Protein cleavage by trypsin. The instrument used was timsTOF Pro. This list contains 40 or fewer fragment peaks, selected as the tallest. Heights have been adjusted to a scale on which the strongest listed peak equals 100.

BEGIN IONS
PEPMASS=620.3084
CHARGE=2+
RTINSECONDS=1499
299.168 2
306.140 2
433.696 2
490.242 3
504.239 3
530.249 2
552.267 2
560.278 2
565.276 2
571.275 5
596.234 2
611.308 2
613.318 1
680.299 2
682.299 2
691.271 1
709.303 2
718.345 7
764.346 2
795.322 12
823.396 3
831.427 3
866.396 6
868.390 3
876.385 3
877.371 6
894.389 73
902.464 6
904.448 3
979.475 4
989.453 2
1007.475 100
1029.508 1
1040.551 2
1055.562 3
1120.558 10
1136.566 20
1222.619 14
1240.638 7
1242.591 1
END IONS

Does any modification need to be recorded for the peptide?
No.

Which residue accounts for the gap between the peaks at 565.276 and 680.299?
A difference of 115.023 is observed; it matches aspartate (D), residue mass 115.027.

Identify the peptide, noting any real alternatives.
1. NAIEHDDVLIT	0.99

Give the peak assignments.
{"b3+": 299.168, "b9++": 504.239, "b10-NH3++": 552.267, "b5+": 565.276, "parent-H2O++": 611.308, "b6+": 680.299, "b7+": 795.322, "a8+": 866.396, "b8-H2O+": 876.385, "b8-NH3+": 877.371, "b8+": 894.389, "a9+": 979.475, "b9-H2O+": 989.453, "b9+": 1007.475, "b10+": 1120.558}

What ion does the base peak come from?
m/z 1007.475 represents b9+, namely the first 9 residues (NAIEHDDVL), charge 1+.

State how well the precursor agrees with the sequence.
Calculated m/z 620.3144 implies an error of -9.7 ppm.

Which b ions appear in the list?
b3, b5, b6, b7, b8, b9 and b10.

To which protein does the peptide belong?
Glyceraldehyde-3-phosphate dehydrogenase (PDIGIT_LOCUS4176, A0A9W4U990), residues 20 to 30.